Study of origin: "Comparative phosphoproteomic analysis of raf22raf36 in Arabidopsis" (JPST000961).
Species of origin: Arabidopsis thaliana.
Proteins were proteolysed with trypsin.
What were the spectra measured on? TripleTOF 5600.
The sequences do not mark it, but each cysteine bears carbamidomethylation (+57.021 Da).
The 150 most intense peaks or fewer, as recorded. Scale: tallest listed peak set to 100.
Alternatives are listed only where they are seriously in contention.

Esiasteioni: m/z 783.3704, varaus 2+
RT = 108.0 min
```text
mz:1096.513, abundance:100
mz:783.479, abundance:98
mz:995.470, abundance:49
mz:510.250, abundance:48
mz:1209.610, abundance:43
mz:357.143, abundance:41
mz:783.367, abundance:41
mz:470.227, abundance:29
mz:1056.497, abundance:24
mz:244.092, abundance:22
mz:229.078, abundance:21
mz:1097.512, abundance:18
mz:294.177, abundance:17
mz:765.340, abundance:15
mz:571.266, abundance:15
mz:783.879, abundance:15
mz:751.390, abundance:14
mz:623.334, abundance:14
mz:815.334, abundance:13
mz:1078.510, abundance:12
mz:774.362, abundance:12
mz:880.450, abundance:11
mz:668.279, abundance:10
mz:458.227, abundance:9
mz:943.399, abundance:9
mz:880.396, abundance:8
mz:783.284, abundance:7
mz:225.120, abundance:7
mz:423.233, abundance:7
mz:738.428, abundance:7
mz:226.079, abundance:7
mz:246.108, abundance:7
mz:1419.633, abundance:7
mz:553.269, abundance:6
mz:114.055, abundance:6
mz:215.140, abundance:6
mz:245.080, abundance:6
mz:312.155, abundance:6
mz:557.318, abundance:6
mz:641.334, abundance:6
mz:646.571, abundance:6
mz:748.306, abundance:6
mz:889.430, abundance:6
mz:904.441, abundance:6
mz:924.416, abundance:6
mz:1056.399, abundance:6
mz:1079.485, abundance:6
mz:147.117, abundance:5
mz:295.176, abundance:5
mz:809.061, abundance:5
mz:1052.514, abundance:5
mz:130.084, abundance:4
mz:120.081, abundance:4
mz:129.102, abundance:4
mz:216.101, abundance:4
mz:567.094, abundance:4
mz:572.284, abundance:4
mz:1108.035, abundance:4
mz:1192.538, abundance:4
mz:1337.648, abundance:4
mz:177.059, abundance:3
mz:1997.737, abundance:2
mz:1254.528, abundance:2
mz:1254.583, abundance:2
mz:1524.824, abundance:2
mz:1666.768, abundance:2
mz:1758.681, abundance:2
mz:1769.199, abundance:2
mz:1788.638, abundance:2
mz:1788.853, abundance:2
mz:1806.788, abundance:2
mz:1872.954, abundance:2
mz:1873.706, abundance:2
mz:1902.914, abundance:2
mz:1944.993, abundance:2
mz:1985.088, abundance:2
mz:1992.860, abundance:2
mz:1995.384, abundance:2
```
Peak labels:
114.06 → b1
120.08 → Imm-F
129.10 → y1-H2O
130.08 → y1-NH3
215.14 → int LT
229.08 → b2
244.09 → int DQ
294.18 → y2
357.14 → b3
458.23 → int DQLT
470.23 → b4
510.25 → y4
553.27 → b5-H2O
571.27 → b5
623.33 → y5
668.28 → b6-H2O
751.39 → y6
774.36 → precursor-H2O^2
783.37 → precursor^2
815.33 → b7
880.45 → y7
943.40 → b8
995.47 → y8
1056.50 → b9
1078.51 → y9-H2O
1079.49 → y9-NH3
1096.51 → y9
1097.51 → y9 13C
1209.61 → y10
1254.53 → b11-H2O
1337.65 → y11
1419.63 → b12
Putative IDs:
1) [Acetyl]-ADQLTDEQISEFK, 99%
Formula: C67H104N16O27 | Calculated mass: 1564.7257 Da | Matched intensity: 67% | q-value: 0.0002